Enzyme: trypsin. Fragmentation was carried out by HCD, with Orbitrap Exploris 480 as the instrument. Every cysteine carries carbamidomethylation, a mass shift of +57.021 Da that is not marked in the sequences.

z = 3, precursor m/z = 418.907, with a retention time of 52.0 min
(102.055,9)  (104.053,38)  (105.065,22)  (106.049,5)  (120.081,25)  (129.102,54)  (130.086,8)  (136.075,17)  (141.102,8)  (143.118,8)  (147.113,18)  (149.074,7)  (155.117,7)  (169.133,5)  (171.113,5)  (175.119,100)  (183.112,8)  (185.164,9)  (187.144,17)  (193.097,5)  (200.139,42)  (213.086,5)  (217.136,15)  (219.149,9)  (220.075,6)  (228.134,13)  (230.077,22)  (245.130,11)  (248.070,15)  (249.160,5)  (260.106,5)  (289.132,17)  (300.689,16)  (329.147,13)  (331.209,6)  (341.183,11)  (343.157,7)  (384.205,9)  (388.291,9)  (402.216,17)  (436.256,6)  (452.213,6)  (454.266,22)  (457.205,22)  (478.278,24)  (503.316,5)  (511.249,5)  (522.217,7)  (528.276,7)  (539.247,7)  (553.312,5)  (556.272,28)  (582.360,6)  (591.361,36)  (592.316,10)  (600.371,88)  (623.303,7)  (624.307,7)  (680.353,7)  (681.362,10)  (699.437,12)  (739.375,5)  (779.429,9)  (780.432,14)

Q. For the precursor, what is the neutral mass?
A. The value is 1253.699 Da, the product of (m/z − 1.00728) and 3.

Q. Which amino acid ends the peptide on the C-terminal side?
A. It is lysine (K).

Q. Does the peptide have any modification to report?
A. Nope.

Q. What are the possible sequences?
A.
- NIDNVVPDKLK (confidence 0.99)

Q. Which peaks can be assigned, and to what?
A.
129.102  y1-H2O
130.086  y1-NH3
147.113  y1
200.139  a2
228.134  b2
300.689  y5(2+)
329.147  DNV internal
341.183  PDK internal
343.157  b3
388.291  y3
454.266  PDKL internal
457.205  b4
503.316  y4
528.276  a5
539.247  b5-NH3
556.272  b5
582.360  y5-H2O
600.371  y5
699.437  y6

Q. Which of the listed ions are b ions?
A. b2, b3, b4 and b5.

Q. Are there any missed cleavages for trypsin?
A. The count is 1, after K9.

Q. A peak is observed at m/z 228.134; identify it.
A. At m/z 228.134 the ion is b2, which denotes the first 2 residues (NI), charge 1+.